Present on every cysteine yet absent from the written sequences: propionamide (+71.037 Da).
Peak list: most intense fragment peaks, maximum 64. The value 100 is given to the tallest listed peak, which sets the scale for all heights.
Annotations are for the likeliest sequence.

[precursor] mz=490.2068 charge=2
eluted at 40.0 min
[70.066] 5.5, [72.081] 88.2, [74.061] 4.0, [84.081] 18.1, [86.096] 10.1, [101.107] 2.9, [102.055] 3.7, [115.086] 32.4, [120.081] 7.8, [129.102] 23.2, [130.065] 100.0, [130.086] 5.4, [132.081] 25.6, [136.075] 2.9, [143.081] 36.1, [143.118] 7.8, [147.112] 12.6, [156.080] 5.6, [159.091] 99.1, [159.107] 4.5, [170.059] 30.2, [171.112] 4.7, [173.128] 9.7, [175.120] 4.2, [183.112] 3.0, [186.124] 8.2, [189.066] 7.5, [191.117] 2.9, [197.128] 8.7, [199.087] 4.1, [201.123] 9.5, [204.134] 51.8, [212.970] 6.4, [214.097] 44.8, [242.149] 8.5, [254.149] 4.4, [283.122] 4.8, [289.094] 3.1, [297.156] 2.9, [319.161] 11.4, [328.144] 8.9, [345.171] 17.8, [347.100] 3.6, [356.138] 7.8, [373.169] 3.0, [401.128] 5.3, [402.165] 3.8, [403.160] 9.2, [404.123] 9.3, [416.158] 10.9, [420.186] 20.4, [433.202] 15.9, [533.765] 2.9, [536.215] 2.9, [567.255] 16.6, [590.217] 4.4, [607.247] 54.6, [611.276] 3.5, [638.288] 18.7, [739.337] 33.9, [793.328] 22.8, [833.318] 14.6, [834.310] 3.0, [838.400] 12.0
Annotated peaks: 147.112 y1, 204.134 y2, 319.161 y3, 433.202 y4, 607.247 y5, 793.328 y6, 373.169 b2, 129.102 y1-H2O, 130.086 y1-NH3, 186.124 y2-H2O, 590.217 y5-NH3, 345.171 a2, 404.123 internal-CND, 84.081 imm. K-NH3, 101.107 imm. K, 159.091 imm. W
Matches:
1) WWCNDGK, firm, 99%
Molecular formula: C44H58N12O12S
Calculated mass: 978.4018 Da
Precursor error: -2.8 ppm
Share of listed intensity explained: 35%
Backbone bonds with an ion: 6 of 6
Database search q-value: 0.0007

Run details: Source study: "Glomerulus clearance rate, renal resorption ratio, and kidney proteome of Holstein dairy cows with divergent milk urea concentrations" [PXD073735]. The biological source of the sample is Bos taurus. Sample conditions: strain: German Holstein; material: kidney cortex and medulla; medium: total mixed ration, 15% crude protein. Peptides were generated by digestion with trypsin. Instrument for these spectra: Q Exactive HF.